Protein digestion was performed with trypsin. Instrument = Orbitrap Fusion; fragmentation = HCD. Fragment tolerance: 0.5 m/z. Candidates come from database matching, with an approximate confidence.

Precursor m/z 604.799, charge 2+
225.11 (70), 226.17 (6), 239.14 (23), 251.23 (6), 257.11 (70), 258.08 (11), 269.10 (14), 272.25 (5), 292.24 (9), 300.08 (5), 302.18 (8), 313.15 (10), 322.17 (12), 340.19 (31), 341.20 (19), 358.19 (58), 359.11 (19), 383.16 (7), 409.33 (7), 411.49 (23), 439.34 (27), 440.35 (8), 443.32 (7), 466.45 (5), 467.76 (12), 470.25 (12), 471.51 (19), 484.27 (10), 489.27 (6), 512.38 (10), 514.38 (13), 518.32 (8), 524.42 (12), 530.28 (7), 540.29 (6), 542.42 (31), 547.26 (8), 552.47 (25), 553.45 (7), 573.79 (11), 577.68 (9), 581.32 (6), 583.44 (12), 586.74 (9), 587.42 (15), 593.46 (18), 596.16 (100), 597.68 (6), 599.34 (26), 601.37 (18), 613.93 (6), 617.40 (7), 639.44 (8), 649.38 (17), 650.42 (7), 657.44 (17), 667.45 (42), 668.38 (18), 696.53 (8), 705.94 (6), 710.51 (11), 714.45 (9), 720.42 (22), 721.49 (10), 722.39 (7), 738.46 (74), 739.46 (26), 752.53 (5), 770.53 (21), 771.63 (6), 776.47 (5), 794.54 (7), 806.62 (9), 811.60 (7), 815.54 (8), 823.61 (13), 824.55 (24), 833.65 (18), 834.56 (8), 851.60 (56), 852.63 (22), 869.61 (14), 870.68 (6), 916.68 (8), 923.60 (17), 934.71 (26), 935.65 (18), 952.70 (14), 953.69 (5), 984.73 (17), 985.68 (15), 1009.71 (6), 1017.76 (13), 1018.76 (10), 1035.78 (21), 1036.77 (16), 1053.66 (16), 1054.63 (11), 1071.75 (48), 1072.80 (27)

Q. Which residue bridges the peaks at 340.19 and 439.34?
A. It works out to 99.15, which fits valine (V) (residue mass 99.07).

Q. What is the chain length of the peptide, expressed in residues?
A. The peptide is 11 residues long.

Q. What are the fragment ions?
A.
225.11  b2
257.11  y2
322.17  b3-H2O
340.19  b3
358.19  y3
359.11  y3+i
439.34  b4
440.35  b4+i
471.51  y4
524.42  y5-H2O or a5
542.42  y5
552.47  b5
553.45  b5+i
596.16  parent-H2O^2
649.38  b6-H2O
650.42  b6-H2O+i
657.44  y6
667.45  b6
668.38  b6+i
720.42  b7-H2O
721.49  b7-H2O+i
738.46  b7
739.46  b7+i
752.53  y7-H2O
770.53  y7
771.63  y7+i
851.60  b8
852.63  b8+i
869.61  y8
870.68  y8+i
952.70  b9
953.69  b9+i
984.73  y9
1053.66  b10
1054.63  b10+i
1071.75  y10
1072.80  y10+i

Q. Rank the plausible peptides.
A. HSDVLDAITTH
Assignment confidence: 99%